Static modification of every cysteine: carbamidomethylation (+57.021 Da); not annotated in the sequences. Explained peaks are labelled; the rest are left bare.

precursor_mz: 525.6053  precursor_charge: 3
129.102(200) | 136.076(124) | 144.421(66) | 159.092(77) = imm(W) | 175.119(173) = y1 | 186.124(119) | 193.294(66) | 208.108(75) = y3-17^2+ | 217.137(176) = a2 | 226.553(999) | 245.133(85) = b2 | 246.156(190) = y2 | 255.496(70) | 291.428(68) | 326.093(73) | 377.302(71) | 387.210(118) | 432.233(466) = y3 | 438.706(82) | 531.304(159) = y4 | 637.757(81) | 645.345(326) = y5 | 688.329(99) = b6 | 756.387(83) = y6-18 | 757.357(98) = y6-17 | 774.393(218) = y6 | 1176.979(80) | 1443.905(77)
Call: MLKEEGIENVWAR
Assignment confidence: 0.99
Mods: none
Formula: C69H111N19O21S
Calculated monoisotopic mass: 1573.7923 Da
Bond coverage: 8 of 12
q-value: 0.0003
Protein: Serine-pyruvate aminotransferase/archaeal aspartate aminotransferase (Ferpe_0342, H9UAE0)
Residues: 252-264
Taxon: Fervidobacterium pennivorans
Measured neutral mass: 1573.794 Da

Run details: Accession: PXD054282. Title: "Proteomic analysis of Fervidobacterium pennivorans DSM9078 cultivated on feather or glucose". The origin of the sample is Fervidobacterium pennivorans DSM 9078. Recorded for this sample: strain: DSM 9078; genome: CP003260. Digestion was done with trypsin. Acquisition was done on Orbitrap Exploris 480.